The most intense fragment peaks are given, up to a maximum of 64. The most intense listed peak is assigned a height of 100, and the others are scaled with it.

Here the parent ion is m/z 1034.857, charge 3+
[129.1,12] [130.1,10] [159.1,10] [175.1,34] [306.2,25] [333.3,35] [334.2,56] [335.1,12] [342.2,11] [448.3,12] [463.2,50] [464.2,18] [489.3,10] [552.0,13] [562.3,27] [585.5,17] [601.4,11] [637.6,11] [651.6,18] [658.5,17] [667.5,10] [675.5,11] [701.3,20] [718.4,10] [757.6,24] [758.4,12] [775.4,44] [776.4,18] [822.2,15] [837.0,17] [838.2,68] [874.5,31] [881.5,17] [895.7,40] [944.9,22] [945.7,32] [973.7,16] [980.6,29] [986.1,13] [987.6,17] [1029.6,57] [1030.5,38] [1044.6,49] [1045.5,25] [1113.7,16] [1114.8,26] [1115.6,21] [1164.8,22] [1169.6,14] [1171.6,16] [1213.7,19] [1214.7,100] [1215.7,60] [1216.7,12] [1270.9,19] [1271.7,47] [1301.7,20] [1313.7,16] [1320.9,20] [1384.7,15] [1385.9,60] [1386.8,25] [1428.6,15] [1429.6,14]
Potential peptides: {"GREGSLTGTKDQAPDEFVGLGLVGGNVDWK": 0.99}
Molecular formula: C135H212N38O46; Intensity explained: 45%; Bonds covered: 14 of 29; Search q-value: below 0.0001; From protein: Brefeldin A-inhibited guanine nucleotide-exchange protein 1 (ARFGEF1, Q9Y6D6); Position in protein: 1075-1104; Protein's organism: Homo sapiens; Precursor neutral mass: 3101.549 Da; Residues the ladder does not order: G1-T7, G8-D11, Q12-A13, P14-D15, G21-L22, G25-V27, W29-K30
Assignments: y2 (333.3) | y3 (448.3) | y6 (718.4) | y7 (775.4) | y8 (874.5) | y10 (1044.6) | y12 (1214.7) | y13 (1313.7) | b7 (701.3) | b11 2+ (552.0) | b13 (1301.7) | b13 2+ (651.6) | b15 2+ (757.6) | b16 2+ (822.2) | b17 2+ (895.7) | b18 2+ (944.9) | b19 2+ (973.7) | b23 2+ (1164.8) | b28 2+ (1385.9) | y1-H2O (129.1) | y21-H2O 2+ (1113.7) | y9 or b10 (987.6) | Imm-W (159.1) | y7 13C (776.4) | y10 13C (1045.5) | y12 13C (1215.7)

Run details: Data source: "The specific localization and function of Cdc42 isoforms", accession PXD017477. The origin of the sample is Homo sapiens. Peptides were produced with trypsin as the protease. Note that the data were acquired on Orbitrap Fusion with HCD fragmentation. Fragment m/z values are accurate only to about 0.5.